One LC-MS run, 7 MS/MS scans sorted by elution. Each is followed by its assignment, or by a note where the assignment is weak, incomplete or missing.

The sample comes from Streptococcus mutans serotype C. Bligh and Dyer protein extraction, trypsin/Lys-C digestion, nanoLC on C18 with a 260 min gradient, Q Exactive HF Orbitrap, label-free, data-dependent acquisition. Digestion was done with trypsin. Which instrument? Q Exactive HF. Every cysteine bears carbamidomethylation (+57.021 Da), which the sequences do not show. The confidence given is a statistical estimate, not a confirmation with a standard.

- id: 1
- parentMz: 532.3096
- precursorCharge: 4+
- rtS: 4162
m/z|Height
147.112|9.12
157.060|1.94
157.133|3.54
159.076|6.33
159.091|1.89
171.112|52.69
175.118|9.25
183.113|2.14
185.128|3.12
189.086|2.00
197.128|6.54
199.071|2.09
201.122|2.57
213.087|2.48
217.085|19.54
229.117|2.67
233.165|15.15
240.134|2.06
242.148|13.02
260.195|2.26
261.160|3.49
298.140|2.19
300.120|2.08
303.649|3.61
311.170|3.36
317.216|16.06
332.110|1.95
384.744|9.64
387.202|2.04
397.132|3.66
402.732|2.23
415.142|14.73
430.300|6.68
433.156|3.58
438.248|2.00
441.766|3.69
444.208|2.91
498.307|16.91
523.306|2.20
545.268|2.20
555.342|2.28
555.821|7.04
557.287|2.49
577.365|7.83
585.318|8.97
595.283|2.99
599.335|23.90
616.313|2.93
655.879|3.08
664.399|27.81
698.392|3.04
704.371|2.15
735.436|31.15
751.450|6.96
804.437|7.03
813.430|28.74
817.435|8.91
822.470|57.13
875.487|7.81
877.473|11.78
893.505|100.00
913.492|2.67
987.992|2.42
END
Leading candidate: none found
Observed mass: 2125.209 Da

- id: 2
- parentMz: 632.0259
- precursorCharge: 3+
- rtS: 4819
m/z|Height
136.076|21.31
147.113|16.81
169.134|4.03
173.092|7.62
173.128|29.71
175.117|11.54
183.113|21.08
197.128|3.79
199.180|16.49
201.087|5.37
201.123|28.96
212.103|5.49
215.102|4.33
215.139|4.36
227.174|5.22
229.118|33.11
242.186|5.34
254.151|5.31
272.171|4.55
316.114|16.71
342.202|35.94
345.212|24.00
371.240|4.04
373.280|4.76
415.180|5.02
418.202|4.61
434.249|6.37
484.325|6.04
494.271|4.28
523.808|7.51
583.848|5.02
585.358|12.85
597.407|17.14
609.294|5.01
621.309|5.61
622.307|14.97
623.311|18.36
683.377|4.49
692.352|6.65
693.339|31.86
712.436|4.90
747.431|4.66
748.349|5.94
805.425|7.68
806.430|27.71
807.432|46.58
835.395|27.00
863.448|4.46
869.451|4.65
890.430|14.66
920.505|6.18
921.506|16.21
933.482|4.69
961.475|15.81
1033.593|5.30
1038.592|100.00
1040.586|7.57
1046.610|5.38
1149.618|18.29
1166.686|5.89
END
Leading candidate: LLDILAKQHGLSSEELK (0.65)
Observed mass: 1893.056 Da
Explained peaks:
147.113 → y1
199.180 → a2
227.174 → b2
242.186 → y2-H2O
342.202 → b3
692.352 → y6
805.425 → y7

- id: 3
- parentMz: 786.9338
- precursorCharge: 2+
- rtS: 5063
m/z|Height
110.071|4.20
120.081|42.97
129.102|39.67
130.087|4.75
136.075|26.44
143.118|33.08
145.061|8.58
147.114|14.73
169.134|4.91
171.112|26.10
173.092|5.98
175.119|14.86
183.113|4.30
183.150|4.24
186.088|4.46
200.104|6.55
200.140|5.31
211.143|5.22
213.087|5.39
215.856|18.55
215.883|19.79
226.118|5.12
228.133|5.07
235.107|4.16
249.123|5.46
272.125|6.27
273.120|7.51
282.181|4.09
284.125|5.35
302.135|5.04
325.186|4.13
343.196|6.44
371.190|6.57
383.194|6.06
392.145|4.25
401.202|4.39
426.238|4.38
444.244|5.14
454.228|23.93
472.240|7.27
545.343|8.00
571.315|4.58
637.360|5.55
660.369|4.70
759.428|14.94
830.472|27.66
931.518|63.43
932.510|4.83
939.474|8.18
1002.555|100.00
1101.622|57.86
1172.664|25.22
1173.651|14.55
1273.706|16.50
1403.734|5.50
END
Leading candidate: no reliable match
Observed mass: 1571.853 Da

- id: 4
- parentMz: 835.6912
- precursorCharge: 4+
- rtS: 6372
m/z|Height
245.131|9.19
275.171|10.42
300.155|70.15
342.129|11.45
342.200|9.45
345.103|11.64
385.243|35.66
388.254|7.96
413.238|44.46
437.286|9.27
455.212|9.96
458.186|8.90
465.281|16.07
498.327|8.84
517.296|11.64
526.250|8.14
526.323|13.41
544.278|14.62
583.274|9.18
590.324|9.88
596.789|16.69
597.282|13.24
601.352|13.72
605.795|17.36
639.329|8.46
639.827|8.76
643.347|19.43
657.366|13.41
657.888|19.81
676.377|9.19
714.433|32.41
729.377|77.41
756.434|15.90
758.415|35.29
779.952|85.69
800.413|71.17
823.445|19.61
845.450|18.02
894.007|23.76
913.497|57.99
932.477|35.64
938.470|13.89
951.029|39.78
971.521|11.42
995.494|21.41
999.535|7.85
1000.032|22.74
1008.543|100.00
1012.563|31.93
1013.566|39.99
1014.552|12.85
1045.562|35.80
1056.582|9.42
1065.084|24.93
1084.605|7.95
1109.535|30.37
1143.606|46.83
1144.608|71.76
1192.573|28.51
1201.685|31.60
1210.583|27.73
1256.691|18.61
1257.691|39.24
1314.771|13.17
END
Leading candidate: unassigned
Observed mass: 3338.736 Da

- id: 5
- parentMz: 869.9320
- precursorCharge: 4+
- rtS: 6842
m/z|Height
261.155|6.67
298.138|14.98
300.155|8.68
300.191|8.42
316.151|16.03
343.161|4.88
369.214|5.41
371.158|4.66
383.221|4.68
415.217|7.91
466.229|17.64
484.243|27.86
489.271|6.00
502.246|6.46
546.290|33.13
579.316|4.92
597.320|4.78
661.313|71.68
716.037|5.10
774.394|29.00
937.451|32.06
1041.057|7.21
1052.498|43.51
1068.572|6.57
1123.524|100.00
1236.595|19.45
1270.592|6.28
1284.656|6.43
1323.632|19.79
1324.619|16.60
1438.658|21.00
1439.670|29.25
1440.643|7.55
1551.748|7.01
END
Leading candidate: unassigned
Observed mass: 3475.699 Da
Seems to contain ions of: SVIDSIADYLDGDLNK (2+), giving y2 261.155, b3 300.191, b4 415.217, y5 546.290, y6 661.313, y7 774.394, y10 1123.524, y14 1551.748

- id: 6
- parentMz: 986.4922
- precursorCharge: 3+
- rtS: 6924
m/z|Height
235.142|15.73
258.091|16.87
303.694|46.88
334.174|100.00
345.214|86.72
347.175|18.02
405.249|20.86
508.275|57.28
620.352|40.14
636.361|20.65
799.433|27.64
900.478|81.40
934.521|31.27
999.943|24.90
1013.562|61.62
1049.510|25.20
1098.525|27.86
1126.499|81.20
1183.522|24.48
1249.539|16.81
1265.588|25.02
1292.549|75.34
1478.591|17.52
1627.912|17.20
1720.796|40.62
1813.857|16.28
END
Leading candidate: none found
Observed mass: 2956.455 Da
Seems to contain ions of: LGYVSLEFAQQSNDDYLLTYKYPTK (3+), giving b3 334.174, y3 345.214, y4 508.275, y6 799.433, y7 900.478, y8 1013.562

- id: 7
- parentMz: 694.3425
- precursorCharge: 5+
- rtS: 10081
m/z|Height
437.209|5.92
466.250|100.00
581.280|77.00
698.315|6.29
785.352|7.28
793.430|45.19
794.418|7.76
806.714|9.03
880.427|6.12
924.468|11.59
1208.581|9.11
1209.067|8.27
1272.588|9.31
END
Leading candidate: ALHDNFSIKEGLMTTIHAYTGDQMVLDGPHR (0.90)
Formula: C151H235N43O47S2 | Precursor mass error: -0.0 ppm | Protein: Glyceraldehyde-3-phosphate dehydrogenase (gapC, Q8DVV3) | Observed mass: 3466.676 Da | Order not fixed by the main ion series: A1-D4, N5-F6, I8-D22, V25-L26, G28-R31
Explained peaks:
437.209 → b4
466.250 → y4
581.280 → y5
698.315 → b6
785.352 → b7
793.430 → y7
880.427 → b8-H2O
924.468 → y8
1208.581 → b22^2
1272.588 → b23^2